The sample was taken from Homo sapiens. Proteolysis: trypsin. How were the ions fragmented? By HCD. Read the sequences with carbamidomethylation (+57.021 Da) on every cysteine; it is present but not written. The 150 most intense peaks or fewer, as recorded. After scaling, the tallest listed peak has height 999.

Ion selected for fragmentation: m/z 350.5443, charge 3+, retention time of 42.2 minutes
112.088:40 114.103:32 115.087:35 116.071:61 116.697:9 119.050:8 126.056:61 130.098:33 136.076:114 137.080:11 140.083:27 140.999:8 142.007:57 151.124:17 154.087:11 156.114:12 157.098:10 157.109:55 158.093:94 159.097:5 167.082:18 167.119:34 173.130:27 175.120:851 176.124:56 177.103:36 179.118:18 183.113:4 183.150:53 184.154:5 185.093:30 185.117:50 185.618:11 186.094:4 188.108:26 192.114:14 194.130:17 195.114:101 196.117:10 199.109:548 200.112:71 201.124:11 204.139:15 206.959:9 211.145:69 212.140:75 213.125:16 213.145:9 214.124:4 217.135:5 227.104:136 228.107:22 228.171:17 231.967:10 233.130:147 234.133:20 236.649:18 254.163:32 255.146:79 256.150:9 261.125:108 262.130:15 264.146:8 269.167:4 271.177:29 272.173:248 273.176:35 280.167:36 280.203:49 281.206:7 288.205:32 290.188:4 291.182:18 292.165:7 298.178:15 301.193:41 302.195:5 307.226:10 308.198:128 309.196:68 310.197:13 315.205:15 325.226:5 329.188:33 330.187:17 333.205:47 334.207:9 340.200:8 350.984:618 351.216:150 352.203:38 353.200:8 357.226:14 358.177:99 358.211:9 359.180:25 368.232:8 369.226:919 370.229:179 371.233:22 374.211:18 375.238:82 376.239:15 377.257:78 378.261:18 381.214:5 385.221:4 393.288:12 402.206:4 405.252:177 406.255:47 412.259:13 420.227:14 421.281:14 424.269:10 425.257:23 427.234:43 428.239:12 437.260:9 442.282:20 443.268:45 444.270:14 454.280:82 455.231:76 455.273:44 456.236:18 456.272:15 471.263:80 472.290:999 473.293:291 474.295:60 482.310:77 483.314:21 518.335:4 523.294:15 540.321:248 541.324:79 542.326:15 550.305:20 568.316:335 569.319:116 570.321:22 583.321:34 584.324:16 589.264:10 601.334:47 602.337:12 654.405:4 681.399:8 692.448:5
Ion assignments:
  175.120 y1 +R
  272.173 y2 +P
  369.226 y3 +P
  185.117 y3++
  482.310 y4 +I
  692.448 y6 +PL
  261.125 b2 +YP
  358.177 b3 +P
  455.231 b4 +P
  568.316 b5 +L
  681.399 b6 +I
  157.109 y1-H2O
  158.093 y1-NH3
  254.163 y2-H2O
  255.146 y2-NH3
  351.216 y3-H2O
  352.203 y3-NH3
  550.305 b5-H2O
  233.130 a2
  330.187 a3
  427.234 a4
  540.321 a5
  167.119 int(PP-CO)
  183.150 int(PL-CO)
  195.114 int(PP)
  211.145 int(PL)
  292.165 int(PPP)
  308.198 int(PPL)
  405.252 int(PPPL)
  421.281 int(PPLI)
  518.335 int(PPPLI)
  112.088 Imm-R-NH3
  136.076 Imm-Y
  137.080 Imm-Y 13C
  159.097 y1-NH3 13C
  176.124 y1 13C
  184.154 int(PL-CO) 13C
  185.618 y3++ 13C
  196.117 int(PP) 13C
  234.133 a2 13C
  256.150 y2-NH3 13C
  262.130 b2 13C
  273.176 y2 13C
  359.180 b3 13C
  370.229 y3 13C
  371.233 y3 13C2
  406.255 int(PPPL) 13C
  428.239 a4 13C
  456.236 b4 13C
  483.314 y4 13C
  541.324 a5 13C
  542.326 a5 13C2
  569.319 b5 13C
  570.321 b5 13C2
Sequence: YPPPLIPPR (confidence 99%)
Mass error: +3.9 ppm; Bonds covered: 7 of 8; Residues whose order the peaks leave open: Y1-P2